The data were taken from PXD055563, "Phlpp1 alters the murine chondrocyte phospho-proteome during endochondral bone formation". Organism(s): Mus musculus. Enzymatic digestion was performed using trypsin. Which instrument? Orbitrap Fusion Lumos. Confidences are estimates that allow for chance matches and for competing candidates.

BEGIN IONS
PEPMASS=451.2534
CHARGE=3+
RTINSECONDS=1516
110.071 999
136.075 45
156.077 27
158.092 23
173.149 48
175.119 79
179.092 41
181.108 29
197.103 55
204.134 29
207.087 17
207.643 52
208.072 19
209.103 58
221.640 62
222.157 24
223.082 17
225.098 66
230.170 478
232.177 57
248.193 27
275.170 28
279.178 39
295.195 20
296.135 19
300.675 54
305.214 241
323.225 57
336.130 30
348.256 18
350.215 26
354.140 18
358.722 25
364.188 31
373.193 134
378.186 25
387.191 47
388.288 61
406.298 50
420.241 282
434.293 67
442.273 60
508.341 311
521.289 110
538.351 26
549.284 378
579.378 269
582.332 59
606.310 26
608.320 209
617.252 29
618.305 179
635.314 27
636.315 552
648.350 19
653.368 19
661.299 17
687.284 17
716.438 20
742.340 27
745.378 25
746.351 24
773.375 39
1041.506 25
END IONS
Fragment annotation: 508.341 = y2, 579.378 = y3, 716.438 = y4, 358.722 = y4++, 420.241 = b1, 549.284 = b2, 636.315 = b3, 773.375 = b4, 387.191 = b4++, 434.293 = y1-NH3, 618.305 = b3-H2O, 378.186 = b4-H2O++, 521.289 = a2, 608.320 = a3, 745.378 = a4, 181.108 = int. HA-CO, 197.103 = int. SH-CO, 207.087 = int. SH-H2O, 209.103 = int. HA, 225.098 = int. SH, 296.135 = int. SHA, 336.130 = int. ESH-H2O, 354.140 = int. ESH, 110.071 = immonium H, 305.214 = cleaved tag
Potential peptides: {"(tmtpro)-DESHAGK(tmtpro)": "99%"}
Modifications: a TMTpro tag on the N-terminus and a TMTpro tag on K7 | Calculated monoisotopic mass: 1350.7389 Da | Precursor error: -0.4 ppm | Share of listed intensity explained: 68% | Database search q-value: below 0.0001 | Observed mass: 1350.738 Da | Order not fixed by the main ion series: G6-K7